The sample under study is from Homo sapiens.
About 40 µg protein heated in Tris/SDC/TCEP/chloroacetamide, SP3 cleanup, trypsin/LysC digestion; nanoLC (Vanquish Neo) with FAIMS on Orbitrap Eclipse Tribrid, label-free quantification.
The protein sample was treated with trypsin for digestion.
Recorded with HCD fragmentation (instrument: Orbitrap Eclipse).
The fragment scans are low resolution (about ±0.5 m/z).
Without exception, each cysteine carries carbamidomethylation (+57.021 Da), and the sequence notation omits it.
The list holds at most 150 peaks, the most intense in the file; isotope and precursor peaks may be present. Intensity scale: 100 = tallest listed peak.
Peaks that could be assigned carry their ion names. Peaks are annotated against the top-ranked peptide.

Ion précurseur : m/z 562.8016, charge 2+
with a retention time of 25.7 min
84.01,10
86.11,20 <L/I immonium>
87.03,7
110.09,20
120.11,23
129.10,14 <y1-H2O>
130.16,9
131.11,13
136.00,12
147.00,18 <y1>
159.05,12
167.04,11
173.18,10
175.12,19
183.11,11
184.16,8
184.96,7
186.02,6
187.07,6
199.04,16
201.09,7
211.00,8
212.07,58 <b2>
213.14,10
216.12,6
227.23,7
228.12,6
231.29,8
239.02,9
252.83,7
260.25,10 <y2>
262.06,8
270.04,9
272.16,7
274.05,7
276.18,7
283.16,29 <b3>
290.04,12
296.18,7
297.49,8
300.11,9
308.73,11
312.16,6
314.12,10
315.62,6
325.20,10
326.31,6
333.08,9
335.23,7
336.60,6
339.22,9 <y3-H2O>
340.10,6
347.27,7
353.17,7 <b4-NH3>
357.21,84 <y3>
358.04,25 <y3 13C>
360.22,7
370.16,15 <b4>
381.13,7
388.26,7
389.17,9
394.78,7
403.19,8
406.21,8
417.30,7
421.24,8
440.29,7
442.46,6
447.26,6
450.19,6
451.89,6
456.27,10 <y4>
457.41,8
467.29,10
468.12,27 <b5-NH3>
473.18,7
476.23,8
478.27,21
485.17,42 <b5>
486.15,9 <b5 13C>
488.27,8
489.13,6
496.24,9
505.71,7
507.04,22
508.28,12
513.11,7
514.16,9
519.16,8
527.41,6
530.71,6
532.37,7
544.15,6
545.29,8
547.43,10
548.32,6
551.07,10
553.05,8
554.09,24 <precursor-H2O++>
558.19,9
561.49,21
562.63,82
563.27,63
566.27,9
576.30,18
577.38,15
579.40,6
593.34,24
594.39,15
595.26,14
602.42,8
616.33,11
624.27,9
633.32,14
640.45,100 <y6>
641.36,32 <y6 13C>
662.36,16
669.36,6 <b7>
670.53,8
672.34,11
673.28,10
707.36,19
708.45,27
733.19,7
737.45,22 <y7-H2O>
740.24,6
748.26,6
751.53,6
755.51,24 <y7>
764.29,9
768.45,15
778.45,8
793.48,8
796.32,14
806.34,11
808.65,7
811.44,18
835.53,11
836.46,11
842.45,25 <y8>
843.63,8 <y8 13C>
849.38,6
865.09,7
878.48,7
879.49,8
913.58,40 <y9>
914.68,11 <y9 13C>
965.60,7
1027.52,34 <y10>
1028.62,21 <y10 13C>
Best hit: PNASDPSVPLK
Confidence: 99%
Also possible: none in contention
Modifications: none
Elemental formula: C49H81N13O17
Monoisotopic mass: 1123.5873 Da
Error: +1.2 ppm
Share of listed intensity explained: 35%
Bond coverage: 9 of 10
From protein: Mitochondrial genome maintenance exonuclease 1 (MGME1, Q9BQP7)
Organism: Homo sapiens
Neutral mass: 1123.589 Da
Order not shown by the fragments: P6-S7